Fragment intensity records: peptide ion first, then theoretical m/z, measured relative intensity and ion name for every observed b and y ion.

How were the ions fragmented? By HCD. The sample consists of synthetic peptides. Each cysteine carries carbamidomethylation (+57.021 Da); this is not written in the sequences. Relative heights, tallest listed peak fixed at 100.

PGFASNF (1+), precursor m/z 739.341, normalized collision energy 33
155.081; 55 b2
166.086; 4 y1
280.129; 11 y2
302.150; 100 b3
367.161; 6 y3
373.187; 48 b4
438.198; 4 y4
460.219; 23 b5
574.262; 13 b6
585.267; 2 y5

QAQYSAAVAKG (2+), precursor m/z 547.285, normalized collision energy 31
200.103; 49 b2
204.134; 65 y2
275.171; 77 y3
302.177; 2 y7++
328.162; 26 b3
374.240; 32 y4
383.708; 3 y8++
445.277; 35 y5
447.738; 5 y9++
491.225; 3 b4
516.314; 43 y6
603.346; 100 y7
649.294; 2 b6
720.331; 8 b7
766.409; 92 y8
819.400; 3 b8
890.437; 2 b9
894.468; 43 y9
965.505; 12 y10

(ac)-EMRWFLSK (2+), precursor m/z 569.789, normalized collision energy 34
147.113; 65 y1
234.145; 100 y2
347.229; 15 y3
459.202; 22 b3
484.263; 60 y7++
494.297; 5 y4
645.281; 23 b4
680.377; 9 y5
792.350; 92 b5
836.478; 4 y6
905.434; 85 b6
967.518; 7 y7
992.466; 30 b7

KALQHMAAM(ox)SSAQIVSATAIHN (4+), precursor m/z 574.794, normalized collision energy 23
133.061; 17 y1
270.120; 8 y2
357.182; 5 y7++
383.204; 5 y3
406.717; 8 y8++
415.202; 3 b12+++
454.241; 7 y4
457.888; 12 b13+++
495.583; 10 b14+++
499.749; 2 b9++
528.606; 10 b15+++
543.265; 3 b10++
555.289; 20 y5
557.617; 7 b16+++
581.296; 3 b17+++
586.781; 7 b11++
622.300; 14 b12++
626.326; 24 y6
686.329; 100 b13++
713.358; 56 y7
722.038; 3 b21+++
723.356; 2 y14++
742.871; 58 b14++
792.405; 7 b15++
794.393; 5 y16++
812.426; 17 y8
925.510; 3 y9

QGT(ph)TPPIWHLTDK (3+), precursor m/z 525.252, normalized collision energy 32
147.113; 12 y1
186.087; 3 b2
262.140; 6 y2
307.169; 5 y5++
363.187; 9 y3
367.101; 2 b3
400.208; 7 y6++
468.149; 1 b4
476.271; 27 y4
505.277; 29 y8++
553.803; 100 y9++
604.327; 5 y10++
613.330; 20 y5
799.410; 26 y6
912.494; 5 y7
1009.547; 18 y8
1106.599; 4 y9

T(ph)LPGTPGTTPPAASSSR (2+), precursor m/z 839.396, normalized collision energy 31
175.119; 1 y1
386.701; 6 y8++
436.215; 3 y4
437.225; 2 y9++
507.252; 2 y5
564.786; 36 y12++
615.310; 4 y13++
675.342; 4 y7
692.347; 44 y15++
748.889; 8 y16++
772.395; 53 y8
873.442; 12 y9
974.490; 11 y10
1031.512; 9 y11
1128.564; 100 y12
1229.612; 5 y13
1286.634; 23 y14
1383.686; 12 y15